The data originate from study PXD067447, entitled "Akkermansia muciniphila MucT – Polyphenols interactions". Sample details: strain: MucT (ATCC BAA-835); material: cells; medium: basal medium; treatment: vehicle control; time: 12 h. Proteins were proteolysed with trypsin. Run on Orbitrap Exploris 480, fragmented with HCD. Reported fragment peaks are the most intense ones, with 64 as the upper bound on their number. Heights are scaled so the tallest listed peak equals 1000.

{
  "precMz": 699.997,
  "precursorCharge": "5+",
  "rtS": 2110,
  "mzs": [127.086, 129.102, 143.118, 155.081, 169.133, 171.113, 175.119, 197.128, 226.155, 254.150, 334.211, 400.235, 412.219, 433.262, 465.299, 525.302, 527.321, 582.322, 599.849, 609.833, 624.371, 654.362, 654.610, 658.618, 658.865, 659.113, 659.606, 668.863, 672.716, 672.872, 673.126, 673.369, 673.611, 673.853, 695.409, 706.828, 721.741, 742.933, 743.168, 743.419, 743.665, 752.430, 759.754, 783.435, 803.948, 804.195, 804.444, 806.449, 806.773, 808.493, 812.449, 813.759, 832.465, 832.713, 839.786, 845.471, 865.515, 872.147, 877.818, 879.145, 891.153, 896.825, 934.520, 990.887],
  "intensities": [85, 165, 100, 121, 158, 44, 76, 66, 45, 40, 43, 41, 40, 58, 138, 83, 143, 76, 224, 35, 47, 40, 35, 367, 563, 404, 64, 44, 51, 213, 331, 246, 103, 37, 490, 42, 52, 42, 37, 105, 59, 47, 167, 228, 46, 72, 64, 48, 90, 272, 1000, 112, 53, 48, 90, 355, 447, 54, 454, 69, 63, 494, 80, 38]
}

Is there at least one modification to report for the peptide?
No modification to report.

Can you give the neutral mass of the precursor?
Applying (m/z − 1.00728) × 5 yields 3494.949 Da.

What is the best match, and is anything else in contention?
GLIKDPALGPVSANFLFRDSAKPGDTITLGIRR
Chance of being right: 99%

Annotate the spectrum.
y1 (175.119), y8 2+ (465.299), y11 2+ (599.849), y11 3+ (400.235), y14 2+ (742.933), y18 3+ (672.716), y19 3+ (721.741), y20 3+ (759.754), y21 3+ (783.435), y22 3+ (812.449), y23 3+ (845.471), y24 3+ (877.818), y25 3+ (896.825), y26 3+ (934.520), b2 (171.113), b5 (527.321), b6 (624.371), b7 (695.409), b8 (808.493), b9 (865.515), b9 2+ (433.262), b14-NH3 2+ (658.865), a2 (143.118), internal-GP-CO (127.086), internal-GP (155.081), internal-PV-CO (169.133), internal-PV (197.128), internal-KP (226.155), internal-GPV (254.150), internal-KDPA (412.219)

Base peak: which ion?
Ion y22 3+ is the peak at m/z 812.449: the last 22 residues (SANFLFRDSAKPGDTITLGIRR), charge 3+.

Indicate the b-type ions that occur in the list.
b2, b5, b6, b7, b8 and b9.

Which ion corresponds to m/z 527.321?
The annotation at m/z 527.321 is b5, which stands for the first 5 residues (GLIKD), charge 1+.